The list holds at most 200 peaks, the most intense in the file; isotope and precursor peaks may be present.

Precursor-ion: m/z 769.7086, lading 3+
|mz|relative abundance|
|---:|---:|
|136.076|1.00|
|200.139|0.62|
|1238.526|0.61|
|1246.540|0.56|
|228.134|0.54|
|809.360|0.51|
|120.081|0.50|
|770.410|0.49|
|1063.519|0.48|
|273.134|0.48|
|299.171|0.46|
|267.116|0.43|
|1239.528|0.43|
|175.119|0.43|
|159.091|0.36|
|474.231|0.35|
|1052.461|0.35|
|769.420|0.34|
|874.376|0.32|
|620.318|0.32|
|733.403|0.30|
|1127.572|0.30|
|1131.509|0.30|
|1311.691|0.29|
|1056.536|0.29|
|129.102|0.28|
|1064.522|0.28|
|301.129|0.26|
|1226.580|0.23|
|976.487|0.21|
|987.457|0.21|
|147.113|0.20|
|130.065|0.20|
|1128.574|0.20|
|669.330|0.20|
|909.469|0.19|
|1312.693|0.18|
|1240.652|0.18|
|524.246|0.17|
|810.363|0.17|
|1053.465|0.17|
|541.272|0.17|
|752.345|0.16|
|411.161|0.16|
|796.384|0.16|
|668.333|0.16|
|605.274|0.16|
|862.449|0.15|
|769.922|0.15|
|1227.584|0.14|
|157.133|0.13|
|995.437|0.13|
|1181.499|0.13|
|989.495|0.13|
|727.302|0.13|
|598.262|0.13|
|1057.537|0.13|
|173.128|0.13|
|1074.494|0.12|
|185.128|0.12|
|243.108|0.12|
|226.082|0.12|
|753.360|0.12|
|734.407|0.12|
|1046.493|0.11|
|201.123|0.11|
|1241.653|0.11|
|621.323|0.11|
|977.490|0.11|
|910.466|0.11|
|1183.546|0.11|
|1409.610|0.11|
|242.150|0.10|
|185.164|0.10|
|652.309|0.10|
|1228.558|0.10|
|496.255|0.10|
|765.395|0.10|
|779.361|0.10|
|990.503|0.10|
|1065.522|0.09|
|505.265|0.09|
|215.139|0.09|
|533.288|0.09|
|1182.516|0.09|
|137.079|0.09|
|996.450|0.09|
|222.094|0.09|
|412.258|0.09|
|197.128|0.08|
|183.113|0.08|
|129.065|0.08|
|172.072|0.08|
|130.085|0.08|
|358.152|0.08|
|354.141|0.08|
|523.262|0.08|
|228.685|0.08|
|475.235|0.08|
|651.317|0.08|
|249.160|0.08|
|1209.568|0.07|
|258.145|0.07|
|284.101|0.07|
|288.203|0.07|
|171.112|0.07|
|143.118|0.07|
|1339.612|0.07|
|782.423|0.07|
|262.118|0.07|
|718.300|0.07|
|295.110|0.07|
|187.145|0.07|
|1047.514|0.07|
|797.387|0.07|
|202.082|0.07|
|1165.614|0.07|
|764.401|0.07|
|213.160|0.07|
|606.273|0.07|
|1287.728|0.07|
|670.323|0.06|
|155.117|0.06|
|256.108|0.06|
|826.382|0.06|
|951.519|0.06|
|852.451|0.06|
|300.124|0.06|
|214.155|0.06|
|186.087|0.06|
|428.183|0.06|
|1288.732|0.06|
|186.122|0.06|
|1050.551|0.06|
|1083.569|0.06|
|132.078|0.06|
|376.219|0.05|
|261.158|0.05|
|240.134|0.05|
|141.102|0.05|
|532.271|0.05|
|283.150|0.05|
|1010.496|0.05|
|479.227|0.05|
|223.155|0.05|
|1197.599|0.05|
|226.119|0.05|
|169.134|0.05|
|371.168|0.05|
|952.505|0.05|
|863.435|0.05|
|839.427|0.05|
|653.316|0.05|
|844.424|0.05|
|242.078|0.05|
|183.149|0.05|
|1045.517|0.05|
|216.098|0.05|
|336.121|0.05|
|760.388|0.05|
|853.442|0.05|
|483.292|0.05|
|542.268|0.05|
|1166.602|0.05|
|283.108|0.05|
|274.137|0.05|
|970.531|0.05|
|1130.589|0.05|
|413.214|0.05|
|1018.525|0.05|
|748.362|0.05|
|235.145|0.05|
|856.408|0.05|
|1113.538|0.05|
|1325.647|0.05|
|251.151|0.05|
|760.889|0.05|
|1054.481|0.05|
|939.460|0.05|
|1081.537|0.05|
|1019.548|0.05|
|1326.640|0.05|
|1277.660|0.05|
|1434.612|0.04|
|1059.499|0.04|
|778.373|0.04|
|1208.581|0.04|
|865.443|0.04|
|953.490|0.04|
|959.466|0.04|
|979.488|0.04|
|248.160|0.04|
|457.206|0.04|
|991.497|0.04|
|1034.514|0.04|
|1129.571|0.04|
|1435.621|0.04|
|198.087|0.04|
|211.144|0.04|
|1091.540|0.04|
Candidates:
* QNQGIQIGNQYSNELSNMLR | 0.99
Modified residues: none | Theoretical neutral mass: 2306.1073 Da | Matched intensity: 25% | Cleavages seen: 13 of 19 | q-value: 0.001 | Measured neutral mass: 2306.104 Da | Stretches of unproven order: Q1-N2, G4-I5, I7-Q10, N17-M18
Assignments: y1 (175.119) | y2 (288.203) | y4 (533.288) | y5 (620.318) | y6 (733.403) | y7 (862.449) | y8 (976.487) | y9 (1063.519) | y10 (1226.580) | b2 (243.108) | b3 (371.168) | b5 (541.272) | b6 (669.330) | b10 (1081.537) | y8-NH3 (959.466) | y9-H2O (1045.517) | y9-NH3 (1046.493) | y10-H2O (1208.581) | b2-NH3 (226.082) | b3-NH3 (354.141) | b4-NH3 (411.161) | b5-H2O (523.262) | b5-NH3 (524.246) | b6-H2O (651.317) | b6-NH3 (652.309) | b7-H2O (764.401) | b7-NH3 (765.395) | internal-QGI (299.171) | internal-GIQI (412.258) | internal-NQGI (413.214) | Y immonium (136.076) | Y immonium iso1 (137.079) | y5 iso1 (621.323) | b6-NH3 iso1 (653.316) | y6 iso1 (734.407) | y8 iso1 (977.490) | y9 iso1 (1064.522) | y9 iso2 (1065.522) | y10 iso1 (1227.584)
Another precursor seems to contribute: NWGEGWGFMPSDR (2+, m/z 769.83): b2 (301.129) | b3 (358.152) | y4 (474.231) | y5 (605.274) | y7 (809.360) | y8 (995.437) | y9 (1052.461) | y10 (1181.499) | y11 (1238.526)

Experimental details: Proteins were cut into peptides with trypsin. The fragmentation method was HCD, and the measurements were made on Q Exactive HF.